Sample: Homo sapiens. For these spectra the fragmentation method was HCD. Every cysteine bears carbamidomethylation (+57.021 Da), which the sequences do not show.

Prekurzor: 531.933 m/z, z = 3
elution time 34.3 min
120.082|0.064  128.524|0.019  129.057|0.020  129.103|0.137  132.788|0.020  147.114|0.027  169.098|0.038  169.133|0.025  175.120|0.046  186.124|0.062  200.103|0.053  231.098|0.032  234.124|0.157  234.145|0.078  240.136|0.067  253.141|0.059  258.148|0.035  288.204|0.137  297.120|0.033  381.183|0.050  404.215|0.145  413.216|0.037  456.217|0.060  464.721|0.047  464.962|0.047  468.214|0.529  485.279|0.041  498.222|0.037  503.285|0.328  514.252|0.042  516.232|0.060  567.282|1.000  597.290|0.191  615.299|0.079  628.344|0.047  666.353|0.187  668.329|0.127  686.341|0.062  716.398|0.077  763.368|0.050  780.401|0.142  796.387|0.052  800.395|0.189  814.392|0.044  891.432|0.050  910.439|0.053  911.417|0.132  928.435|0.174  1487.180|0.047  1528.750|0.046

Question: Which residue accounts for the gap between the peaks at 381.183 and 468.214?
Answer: The separation is 87.031, consistent with serine (S) at residue mass 87.032.

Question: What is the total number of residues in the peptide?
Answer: The peptide has 14 residues.

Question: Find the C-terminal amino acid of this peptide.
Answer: The residue is lysine (K).

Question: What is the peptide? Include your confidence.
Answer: EKEEVAQNVVSM[Oxidation]SK
Probability: 0.99

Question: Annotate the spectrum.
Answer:
129.103,y1-H2O
147.114,y1
200.103,AQ internal
234.145,y2
240.136,b2-H2O
258.148,b2
381.183,y3
404.215,y4-CH4SO
413.216,VAQN internal
456.217,b8-NH3 2+
464.721,b8 2+
468.214,y4
498.222,b4-H2O
503.285,y5-CH4SO
514.252,b9 2+
516.232,b4
567.282,y5
597.290,b5-H2O
615.299,b5
666.353,y6
668.329,b6-H2O
686.341,b6
716.398,y7-CH4SO
763.368,y7-NH3
780.401,y7
796.387,b7-H2O
814.392,b7
891.432,y8-NH3
910.439,b8-H2O
911.417,b8-NH3
928.435,b8

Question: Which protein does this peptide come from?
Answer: N-myc-interactor (NMI, Q13287), residues 110 to 123.

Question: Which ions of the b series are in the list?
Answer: b2, b4, b5, b6, b7, b8 and b9.

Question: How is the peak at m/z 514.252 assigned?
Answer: The signal at m/z 514.252 is annotated b9 2+: the first 9 residues (EKEEVAQNV), charge 2+.

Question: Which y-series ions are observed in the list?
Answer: y1, y2, y3, y4, y5, y6 and y7.